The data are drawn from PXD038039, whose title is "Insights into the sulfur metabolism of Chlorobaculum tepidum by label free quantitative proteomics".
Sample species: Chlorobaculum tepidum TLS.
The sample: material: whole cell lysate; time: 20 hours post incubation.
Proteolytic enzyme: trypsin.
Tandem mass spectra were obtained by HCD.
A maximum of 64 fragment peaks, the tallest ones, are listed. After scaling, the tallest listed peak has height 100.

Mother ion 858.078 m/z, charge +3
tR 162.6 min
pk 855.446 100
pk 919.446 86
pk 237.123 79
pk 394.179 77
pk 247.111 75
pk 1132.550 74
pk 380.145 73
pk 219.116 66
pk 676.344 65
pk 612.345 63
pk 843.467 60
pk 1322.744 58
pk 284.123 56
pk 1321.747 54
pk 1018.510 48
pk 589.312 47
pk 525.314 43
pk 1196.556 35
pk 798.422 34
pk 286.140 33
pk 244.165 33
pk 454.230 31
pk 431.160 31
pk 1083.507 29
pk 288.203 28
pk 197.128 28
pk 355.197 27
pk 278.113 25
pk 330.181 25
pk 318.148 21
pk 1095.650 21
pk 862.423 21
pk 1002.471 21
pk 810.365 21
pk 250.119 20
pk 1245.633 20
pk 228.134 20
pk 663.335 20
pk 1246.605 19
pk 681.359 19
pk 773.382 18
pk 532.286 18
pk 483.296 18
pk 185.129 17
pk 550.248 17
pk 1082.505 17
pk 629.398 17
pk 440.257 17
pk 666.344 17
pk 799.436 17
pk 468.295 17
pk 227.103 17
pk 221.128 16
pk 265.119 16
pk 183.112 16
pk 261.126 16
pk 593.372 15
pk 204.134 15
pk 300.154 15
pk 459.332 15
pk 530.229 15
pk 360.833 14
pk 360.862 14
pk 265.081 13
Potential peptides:
1) TYDIGIM[+15.9949]PADVAINYGWSGPM[+15.9949]LR [99%]
Modifications: oxidation on M7 and oxidation on M21; Molecular formula: C115H174N28O35S2; Theoretical neutral mass: 2571.2138 Da; Matched intensity: 57%; Cleavages seen: 13 of 22; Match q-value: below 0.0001; Protein match: NADH-quinone oxidoreductase subunit D (nuoD, Q8KEC0); Residues whose order the peaks leave open: T1-Y2, I4-G5, P8-I13, P20-M21, L22-R23
Peak annotations: 237.123 (a(2)+), 247.111 (b(2)-H2O+), 265.119 (b(2)+), 284.123 (internal-PAD), 286.140 (internal-DIG), 288.203 (y(2)+), 318.148 (internal-GIM[+15.9949]), 380.145 (b(3)+), 431.160 (internal-M[+15.9949]PAD), 454.230 (internal-PADVA), 468.295 (y(4)-CH4SO+), 525.314 (y(5)-CH4SO+), 532.286 (y(4)+), 550.248 (b(5)+), 589.312 (y(5)+), 612.345 (y(6)-CH4SO+), 663.335 (b(6)+), 676.344 (y(6)+), 798.422 (y(7)-CH4SO+), 810.365 (b(7)+), 855.446 (y(8)-CH4SO+), 862.423 (y(7)+), 919.446 (y(8)+), 1018.510 (y(9)-CH4SO+), 1082.505 (y(9)+), 1132.550 (y(10)-CH4SO+), 1196.556 (y(10)+), 1245.633 (y(11)-CH4SO+)